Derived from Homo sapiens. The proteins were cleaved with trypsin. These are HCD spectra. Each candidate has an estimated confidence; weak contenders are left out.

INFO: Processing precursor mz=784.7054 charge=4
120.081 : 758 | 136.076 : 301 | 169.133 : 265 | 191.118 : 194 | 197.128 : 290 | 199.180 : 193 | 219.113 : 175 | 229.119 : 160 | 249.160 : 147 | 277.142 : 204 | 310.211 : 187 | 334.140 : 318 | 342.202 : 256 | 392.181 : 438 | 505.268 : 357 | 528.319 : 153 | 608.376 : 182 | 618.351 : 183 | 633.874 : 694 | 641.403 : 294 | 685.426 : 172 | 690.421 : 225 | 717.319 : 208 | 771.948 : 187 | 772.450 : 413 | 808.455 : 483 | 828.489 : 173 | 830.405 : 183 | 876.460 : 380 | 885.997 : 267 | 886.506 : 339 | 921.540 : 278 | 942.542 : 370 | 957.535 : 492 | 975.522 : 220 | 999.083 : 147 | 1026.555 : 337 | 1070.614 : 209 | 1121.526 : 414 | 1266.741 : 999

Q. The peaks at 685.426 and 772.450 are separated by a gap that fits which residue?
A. A difference of 87.024 is observed; it matches serine (S), residue mass 87.032.

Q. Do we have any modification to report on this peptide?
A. None.

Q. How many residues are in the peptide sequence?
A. 29 residues in total.

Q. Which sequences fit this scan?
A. FAPVLINAAEIIIDIYLPVIGQSPVVDKK
Est. probability: 99%

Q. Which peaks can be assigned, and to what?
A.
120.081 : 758 [imm. F] | 136.076 : 301 [imm. Y] | 169.133 : 265 [internal PV-CO] | 191.118 : 194 [a2] | 197.128 : 290 [internal PV] | 199.180 : 193 [n/a] | 219.113 : 175 [b2] | 229.119 : 160 [internal ID] | 249.160 : 147 [n/a] | 277.142 : 204 [n/a] | 310.211 : 187 [internal PVL] | 334.140 : 318 [n/a] | 342.202 : 256 [internal IID] | 392.181 : 438 [internal DIY] | 505.268 : 357 [internal IDIY] | 528.319 : 153 [b5] | 608.376 : 182 [internal PVLINA] | 618.351 : 183 [n/a] | 633.874 : 694 [y12++] | 641.403 : 294 [b6] | 685.426 : 172 [y6] | 690.421 : 225 [y13++] | 717.319 : 208 [n/a] | 771.948 : 187 [y14++] | 772.450 : 413 [y7] | 808.455 : 483 [n/a] | 828.489 : 173 [y15++] | 830.405 : 183 [n/a] | 876.460 : 380 [n/a] | 885.997 : 267 [y16++] | 886.506 : 339 [y16++ iso1] | 921.540 : 278 [n/a] | 942.542 : 370 [y17++] | 957.535 : 492 [y9] | 975.522 : 220 [n/a] | 999.083 : 147 [y18++] | 1026.555 : 337 [b10] | 1070.614 : 209 [y10] | 1121.526 : 414 [n/a] | 1266.741 : 999 [y12]

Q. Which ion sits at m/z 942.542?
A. m/z: 942.542 | Ion: y17++ | Description: the last 17 residues (IDIYLPVIGQSPVVDKK), charge 2+

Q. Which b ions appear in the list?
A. b2, b5, b6 and b10.